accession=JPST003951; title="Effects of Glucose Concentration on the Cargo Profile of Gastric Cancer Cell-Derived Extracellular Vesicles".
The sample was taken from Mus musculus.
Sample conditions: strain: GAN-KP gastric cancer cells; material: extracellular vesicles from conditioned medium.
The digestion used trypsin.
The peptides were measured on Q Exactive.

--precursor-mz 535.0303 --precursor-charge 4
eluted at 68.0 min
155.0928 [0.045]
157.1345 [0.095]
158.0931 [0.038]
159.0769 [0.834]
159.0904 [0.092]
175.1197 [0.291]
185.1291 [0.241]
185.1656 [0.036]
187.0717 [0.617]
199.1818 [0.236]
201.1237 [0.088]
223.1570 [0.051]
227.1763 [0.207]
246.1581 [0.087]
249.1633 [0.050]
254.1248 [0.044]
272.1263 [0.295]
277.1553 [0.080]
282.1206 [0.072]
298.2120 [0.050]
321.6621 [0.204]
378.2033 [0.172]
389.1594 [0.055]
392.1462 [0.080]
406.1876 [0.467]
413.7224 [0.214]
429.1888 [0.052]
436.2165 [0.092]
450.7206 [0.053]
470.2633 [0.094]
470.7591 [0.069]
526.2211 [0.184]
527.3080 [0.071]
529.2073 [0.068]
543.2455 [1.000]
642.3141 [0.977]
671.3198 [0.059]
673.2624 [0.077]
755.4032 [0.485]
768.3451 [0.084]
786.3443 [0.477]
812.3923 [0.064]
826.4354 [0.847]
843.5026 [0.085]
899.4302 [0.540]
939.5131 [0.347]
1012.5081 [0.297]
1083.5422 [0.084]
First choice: GELSGHFEDLLLAIVHC[Carbamidomethyl]AR
Certainty: 0.99
Formula: C94H149N27O28S; Mass error: +6.3 ppm; Share of listed intensity explained: 77%; Protein: Annexin A3 (Anxa3, O35639); Organism: Mus musculus; Observed mass: 2136.092 Da; Residues the ladder does not order: G1-E2, L3-E8, D9-L11
Interpreted peaks:
m/z 157.1345: LA-CO internal
m/z 158.0931: y(1)-NH3+
m/z 159.0769: a(2)+
m/z 175.1197: y(1)+
m/z 185.1291: LA internal
m/z 187.0717: b(2)+
m/z 199.1818: LL-CO internal
m/z 201.1237: LS internal
m/z 227.1763: LL internal
m/z 246.1581: y(2)+
m/z 272.1263: y(4)++
m/z 282.1206: SGH internal
m/z 298.2120: LLA internal
m/z 321.6621: y(5)++
m/z 378.2033: y(6)++
m/z 389.1594: y(3)-NH3+
m/z 392.1462: FED internal
m/z 406.1876: y(3)+
m/z 413.7224: y(7)++
m/z 429.1888: b(8)++
m/z 470.2633: y(8)++
m/z 526.2211: y(4)-NH3+
m/z 529.2073: HFED internal
m/z 543.2455: y(4)+
m/z 642.3141: y(5)+
m/z 755.4032: y(6)+
m/z 826.4354: y(7)+
m/z 939.5131: y(8)+